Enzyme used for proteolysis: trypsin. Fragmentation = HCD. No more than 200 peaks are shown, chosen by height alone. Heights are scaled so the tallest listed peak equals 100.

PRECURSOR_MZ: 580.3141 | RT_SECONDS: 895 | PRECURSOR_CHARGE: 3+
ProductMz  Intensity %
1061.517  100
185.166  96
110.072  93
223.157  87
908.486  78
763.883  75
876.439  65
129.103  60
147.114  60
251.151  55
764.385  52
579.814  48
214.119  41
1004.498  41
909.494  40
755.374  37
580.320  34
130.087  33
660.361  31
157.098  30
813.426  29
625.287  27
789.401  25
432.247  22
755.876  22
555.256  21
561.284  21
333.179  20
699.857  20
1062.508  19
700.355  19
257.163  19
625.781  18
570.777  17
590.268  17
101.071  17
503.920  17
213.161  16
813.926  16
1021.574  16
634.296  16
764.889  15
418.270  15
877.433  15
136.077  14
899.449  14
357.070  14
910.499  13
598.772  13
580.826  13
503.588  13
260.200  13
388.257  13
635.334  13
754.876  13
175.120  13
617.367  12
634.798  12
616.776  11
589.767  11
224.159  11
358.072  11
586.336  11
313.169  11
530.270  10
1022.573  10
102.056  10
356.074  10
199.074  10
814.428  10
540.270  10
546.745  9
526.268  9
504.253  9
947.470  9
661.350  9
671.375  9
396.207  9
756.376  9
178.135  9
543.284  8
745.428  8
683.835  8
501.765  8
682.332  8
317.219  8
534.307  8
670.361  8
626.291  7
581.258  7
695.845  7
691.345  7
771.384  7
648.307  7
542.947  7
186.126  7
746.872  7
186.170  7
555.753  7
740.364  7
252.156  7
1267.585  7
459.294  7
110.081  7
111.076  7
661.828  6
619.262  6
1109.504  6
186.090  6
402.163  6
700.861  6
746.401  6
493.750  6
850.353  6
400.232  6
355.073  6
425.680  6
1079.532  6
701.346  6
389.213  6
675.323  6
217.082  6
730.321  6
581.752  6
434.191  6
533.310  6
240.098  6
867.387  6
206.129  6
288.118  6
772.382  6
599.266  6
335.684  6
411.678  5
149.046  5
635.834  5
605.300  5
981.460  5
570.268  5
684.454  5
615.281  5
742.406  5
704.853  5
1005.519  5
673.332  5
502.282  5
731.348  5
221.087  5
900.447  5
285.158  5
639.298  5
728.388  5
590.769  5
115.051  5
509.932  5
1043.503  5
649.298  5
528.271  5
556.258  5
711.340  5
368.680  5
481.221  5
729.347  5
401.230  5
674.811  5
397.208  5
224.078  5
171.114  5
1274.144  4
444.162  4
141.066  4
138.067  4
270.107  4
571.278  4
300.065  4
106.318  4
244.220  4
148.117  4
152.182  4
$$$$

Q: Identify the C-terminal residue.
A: K (lysine).

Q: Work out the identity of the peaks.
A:
147.114 y1 +K
260.200 y2 +I
418.270 y4 +SA
635.334 y11++
699.857 y12++ +E
763.883 y13++ +Q
813.426 y14++ +V
213.161 b2 +LV
1079.532 b9
540.270 b9++
704.853 b12++ +IES
740.364 b13++ +A
129.103 y1-H2O
130.087 y1-NH3
691.345 y12-NH3++
754.876 y13-H2O++
755.374 y13-NH3++
1061.517 b9-H2O
695.845 b12-H2O++
185.166 a2
101.071 imm(Q)
102.056 imm(E)
110.072 imm(H)
111.076 imm(H) isotope
148.117 y1 isotope
186.170 a2 isotope
635.834 y11++ isotope
700.355 y12++ isotope
700.861 y12++ 2nd isotope
755.876 y13-NH3++ isotope
756.376 y13-NH3++ 2nd isotope
764.385 y13++ isotope
764.889 y13++ 2nd isotope
813.926 y14++ isotope
814.428 y14++ 2nd isotope

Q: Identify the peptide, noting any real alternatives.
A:
1. LVQENSRDHIESAIK: probable

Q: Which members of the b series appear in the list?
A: b2, b9, b12 and b13.

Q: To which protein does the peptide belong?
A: Small ribosomal subunit protein mS47 (EHD3, P28817), residues 338 to 352.